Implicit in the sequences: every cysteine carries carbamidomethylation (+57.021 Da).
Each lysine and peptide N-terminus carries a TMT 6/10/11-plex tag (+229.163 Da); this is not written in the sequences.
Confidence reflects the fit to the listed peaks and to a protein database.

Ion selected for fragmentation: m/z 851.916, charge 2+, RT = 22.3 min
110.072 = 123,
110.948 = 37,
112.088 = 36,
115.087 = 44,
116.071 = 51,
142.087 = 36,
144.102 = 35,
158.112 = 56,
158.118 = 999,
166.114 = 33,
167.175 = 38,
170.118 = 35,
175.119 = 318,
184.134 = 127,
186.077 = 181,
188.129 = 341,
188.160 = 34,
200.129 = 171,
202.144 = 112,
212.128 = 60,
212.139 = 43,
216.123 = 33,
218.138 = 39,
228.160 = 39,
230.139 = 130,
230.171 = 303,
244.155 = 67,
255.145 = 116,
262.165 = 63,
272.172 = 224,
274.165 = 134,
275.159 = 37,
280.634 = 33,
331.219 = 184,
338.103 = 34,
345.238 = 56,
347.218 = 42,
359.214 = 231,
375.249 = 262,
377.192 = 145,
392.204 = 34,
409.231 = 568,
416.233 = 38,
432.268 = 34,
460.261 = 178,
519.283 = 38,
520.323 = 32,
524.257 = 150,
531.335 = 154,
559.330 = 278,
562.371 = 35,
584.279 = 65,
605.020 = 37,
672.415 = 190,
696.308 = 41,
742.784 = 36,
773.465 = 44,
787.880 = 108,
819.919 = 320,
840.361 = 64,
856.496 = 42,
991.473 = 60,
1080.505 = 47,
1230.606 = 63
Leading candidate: ETVITM[Oxidation]SGDDHPR [near certain]
PTMs: oxidation on M6 | Formula: C67[13C]4H116N19[15N]O26S | Share of listed intensity explained: 48% | Cleavages seen: 10 of 12 | Protein match: Prolow-density lipoprotein receptor-related protein 1 (Lrp1, Q91ZX7) | Residues: 2324-2336 | Protein's organism: Mus musculus | Observed mass: 1701.817 Da | Residues whose order the peaks leave open: M6-S7, G8-D9
Peak annotations: 175.119 y(1) | 272.172 y(2) | 409.231 y(3) | 524.257 y(4) | 696.308 y(6) | 359.214 b(1) | 460.261 b(2) | 559.330 b(3) | 672.415 b(4) | 773.465 b(5) | 255.145 y(2)-NH3 | 392.204 y(3)-NH3 | 1080.505 y(10)-CH4SO | 856.496 b(6)-CH4SO | 1230.606 b(10)-CH4SO | 331.219 a(1) | 432.268 a(2) | 531.335 a(3) | 819.919 precursor-CH4SO 2+ | 110.072 imm H | 112.088 imm R-NH3 | 230.171 intact tag

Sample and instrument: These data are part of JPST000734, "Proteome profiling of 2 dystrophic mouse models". In terms of species, the sample is from Mus musculus. The sample: strain: C57BL/6 background; material: tibialis anterior muscle; health: mixed: healthy and Duchenne muscular dystrophy models; time: 16 weeks of age; multiplexed genotypes: wild type, mdx, mdx52 (3 mice each); fraction: IEF fraction 40. For digestion, trypsin was used. Instrument = Q Exactive; fragmentation = HCD.